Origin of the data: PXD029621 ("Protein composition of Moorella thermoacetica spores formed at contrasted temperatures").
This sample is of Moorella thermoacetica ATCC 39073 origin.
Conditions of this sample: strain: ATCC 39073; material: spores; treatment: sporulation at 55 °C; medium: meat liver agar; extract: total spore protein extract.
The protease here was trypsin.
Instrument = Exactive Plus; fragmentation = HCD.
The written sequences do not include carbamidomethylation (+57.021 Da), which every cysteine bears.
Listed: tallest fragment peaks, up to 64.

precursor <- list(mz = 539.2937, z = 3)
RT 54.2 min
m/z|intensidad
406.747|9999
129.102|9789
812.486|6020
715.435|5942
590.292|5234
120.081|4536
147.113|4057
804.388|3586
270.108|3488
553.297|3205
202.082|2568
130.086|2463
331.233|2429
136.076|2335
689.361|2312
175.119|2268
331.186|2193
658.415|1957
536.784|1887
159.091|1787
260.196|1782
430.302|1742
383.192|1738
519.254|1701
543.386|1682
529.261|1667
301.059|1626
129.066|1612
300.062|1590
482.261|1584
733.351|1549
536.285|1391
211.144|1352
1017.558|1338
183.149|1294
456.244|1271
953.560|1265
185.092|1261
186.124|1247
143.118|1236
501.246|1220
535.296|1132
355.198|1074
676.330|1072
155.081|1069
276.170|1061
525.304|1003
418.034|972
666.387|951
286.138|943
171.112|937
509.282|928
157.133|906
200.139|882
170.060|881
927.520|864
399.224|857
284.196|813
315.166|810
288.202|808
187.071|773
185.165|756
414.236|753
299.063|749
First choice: AGFKDAVDPGDLVAIK - near certain, 99%
Mods: none | Molecular formula: C73H118N18O23 | Monoisotopic mass: 1614.8617 Da | Precursor error: -1.5 ppm | Explained intensity: 68% | Bond coverage: 12 of 15 | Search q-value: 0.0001 | Organism: Moorella thermoacetica | Stretches of unproven order: A1-G2, F3-D5
Labelled peaks:
mz,ion
120.08,Imm-F
129.07,b2+
129.10,y1-H2O+
130.09,y1-NH3+
143.12,int AV-CO
147.11,y1+
155.08,int PG
171.11,int AV
187.07,int DA
260.20,y2+
270.11,int DPG
276.17,int FK
284.20,int LVA
286.14,int DAV
315.17,int KDA
331.23,y3+
383.19,int AVDP
399.22,int DLVA
406.75,y8++
414.24,int KDAV
430.30,y4+
482.26,int PGDLV
501.25,b5-H2O+
519.25,b5+
543.39,y5+
553.30,int PGDLVA
590.29,b6+
658.42,y6+
689.36,b7+
715.44,y7+
804.39,b8+
812.49,y8+
927.52,y9+